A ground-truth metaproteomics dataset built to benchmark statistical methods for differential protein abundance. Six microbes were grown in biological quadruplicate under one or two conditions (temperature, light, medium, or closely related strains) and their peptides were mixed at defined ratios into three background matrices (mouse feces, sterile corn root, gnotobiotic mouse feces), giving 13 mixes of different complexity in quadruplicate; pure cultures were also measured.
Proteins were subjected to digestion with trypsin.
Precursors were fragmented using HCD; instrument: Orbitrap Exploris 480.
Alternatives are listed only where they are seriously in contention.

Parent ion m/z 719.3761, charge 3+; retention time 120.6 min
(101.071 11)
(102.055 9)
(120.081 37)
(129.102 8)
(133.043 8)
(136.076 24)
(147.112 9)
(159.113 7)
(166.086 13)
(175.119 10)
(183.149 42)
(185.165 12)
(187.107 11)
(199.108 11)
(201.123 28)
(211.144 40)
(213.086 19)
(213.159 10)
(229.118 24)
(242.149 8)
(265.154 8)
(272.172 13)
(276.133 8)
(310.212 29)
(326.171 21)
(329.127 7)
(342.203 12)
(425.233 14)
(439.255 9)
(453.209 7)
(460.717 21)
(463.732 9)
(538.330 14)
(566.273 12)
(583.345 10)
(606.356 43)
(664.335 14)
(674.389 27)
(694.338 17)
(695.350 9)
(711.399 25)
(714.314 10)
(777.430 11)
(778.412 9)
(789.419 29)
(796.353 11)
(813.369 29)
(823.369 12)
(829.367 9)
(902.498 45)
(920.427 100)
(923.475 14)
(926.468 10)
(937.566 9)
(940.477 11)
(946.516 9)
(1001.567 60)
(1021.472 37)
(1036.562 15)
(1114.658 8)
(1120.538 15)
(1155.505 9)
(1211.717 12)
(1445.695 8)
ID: LDLAGLQPDIVTPEQYMPR - near certain, 99%
Elemental formula: C96H154N24O30S | Calculated monoisotopic mass: 2155.0983 Da | Share of listed intensity explained: 39% | Cleavages seen: 13 of 18 | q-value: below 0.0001 | Precursor neutral mass: 2155.106 Da | Residues the ladder does not order: L1-D2, A4-L6, P8-D9, Y16-M17
Marked peaks:
(101.071 11) [imm Q]
(102.055 9) [imm E]
(120.081 37) [n/a]
(129.102 8) [n/a]
(133.043 8) [n/a]
(136.076 24) [imm Y]
(147.112 9) [n/a]
(159.113 7) [n/a]
(166.086 13) [n/a]
(175.119 10) [y(1)]
(183.149 42) [n/a]
(185.165 12) [n/a]
(187.107 11) [n/a]
(199.108 11) [n/a]
(201.123 28) [a(2)]
(211.144 40) [n/a]
(213.086 19) [n/a]
(213.159 10) [n/a]
(229.118 24) [b(2)]
(242.149 8) [internal-LAG]
(265.154 8) [n/a]
(272.172 13) [y(2)]
(276.133 8) [n/a]
(310.212 29) [n/a]
(326.171 21) [internal-PDI]
(329.127 7) [n/a]
(342.203 12) [b(3)]
(425.233 14) [n/a]
(439.255 9) [n/a]
(453.209 7) [n/a]
(460.717 21) [y(7)^2+]
(463.732 9) [n/a]
(538.330 14) [n/a]
(566.273 12) [y(4)]
(583.345 10) [b(6)]
(606.356 43) [n/a]
(664.335 14) [n/a]
(674.389 27) [n/a]
(694.338 17) [y(5)]
(695.350 9) [n/a]
(711.399 25) [b(7)]
(714.314 10) [n/a]
(777.430 11) [n/a]
(778.412 9) [n/a]
(789.419 29) [n/a]
(796.353 11) [n/a]
(813.369 29) [n/a]
(823.369 12) [y(6)]
(829.367 9) [n/a]
(902.498 45) [n/a]
(920.427 100) [y(7)]
(923.475 14) [b(9)]
(926.468 10) [n/a]
(937.566 9) [n/a]
(940.477 11) [n/a]
(946.516 9) [n/a]
(1001.567 60) [n/a]
(1021.472 37) [y(8)]
(1036.562 15) [b(10)]
(1114.658 8) [n/a]
(1120.538 15) [y(9)]
(1155.505 9) [n/a]
(1211.717 12) [n/a]
(1445.695 8) [y(12)]